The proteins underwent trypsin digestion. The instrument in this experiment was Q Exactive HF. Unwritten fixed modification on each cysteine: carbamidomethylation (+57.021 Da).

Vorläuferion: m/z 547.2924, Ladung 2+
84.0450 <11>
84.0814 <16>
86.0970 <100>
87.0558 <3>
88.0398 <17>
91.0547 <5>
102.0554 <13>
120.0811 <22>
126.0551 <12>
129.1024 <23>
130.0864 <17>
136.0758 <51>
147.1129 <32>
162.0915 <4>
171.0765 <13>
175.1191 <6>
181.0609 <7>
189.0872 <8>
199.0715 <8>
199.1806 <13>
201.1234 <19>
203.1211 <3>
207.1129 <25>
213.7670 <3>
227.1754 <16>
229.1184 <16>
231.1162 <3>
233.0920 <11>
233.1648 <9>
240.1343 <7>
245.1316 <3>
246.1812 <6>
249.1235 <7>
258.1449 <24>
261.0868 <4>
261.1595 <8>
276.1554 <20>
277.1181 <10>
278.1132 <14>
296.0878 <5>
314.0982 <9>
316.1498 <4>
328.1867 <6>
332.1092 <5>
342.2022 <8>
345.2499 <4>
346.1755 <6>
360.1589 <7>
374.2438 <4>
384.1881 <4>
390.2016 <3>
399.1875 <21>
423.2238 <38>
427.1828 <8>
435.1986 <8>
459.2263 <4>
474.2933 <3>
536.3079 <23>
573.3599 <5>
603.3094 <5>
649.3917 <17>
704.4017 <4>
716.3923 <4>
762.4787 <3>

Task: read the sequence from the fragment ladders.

For precursor m/z 547.2924 and charge 2+: neutral mass 1092.570 Da.

y series, C-terminal residue first, counted from water plus a proton (19.018):
y1 147.1129: +128.0951 = K
y2 276.1554: +129.0425 = E
y3 423.2238: +147.0684 = F
y4 536.3079: +113.0841 = L/I
y5 649.3917: +113.0838 = L/I
y6 762.4787: +113.0870 = L/I
The whole peptide (MH+) lies 331.10 above the last y ion, matching an open gap

The steps fix <331.10>LLLFEK, where a mass stands for residues that they leave open. Mass does not tell L from I, so L stands for either.

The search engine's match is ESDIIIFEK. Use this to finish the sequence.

- ESD: calculated 331.102, observed 331.10
Whole peptide: calculated 1092.570 Da, measured 1092.570.

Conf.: almost certain, 99%
Fragment annotation:
  84.05 imm E-H2O
  84.08 imm K-NH3
  86.10 imm L/I
  88.04 imm D
  102.06 a1
  120.08 imm F
  129.10 y1-H2O
  130.09 y1-NH3
  147.11 y1
  189.09 a2
  199.07 b2-H2O
  199.18 II-CO internal
  201.12 DI-CO internal
  227.18 II internal
  229.12 DI internal
  233.16 IF-CO internal
  249.12 FE-CO internal
  258.14 y2-H2O
  261.16 IF internal
  276.16 y2
  277.12 FE internal
  314.10 b3-H2O
  316.15 SDI internal
  332.11 b3
  342.20 DII internal
  374.24 IIF internal
  390.20 IFE internal
  423.22 y3
  427.18 b4-H2O
  536.31 y4
  649.39 y5
  762.48 y6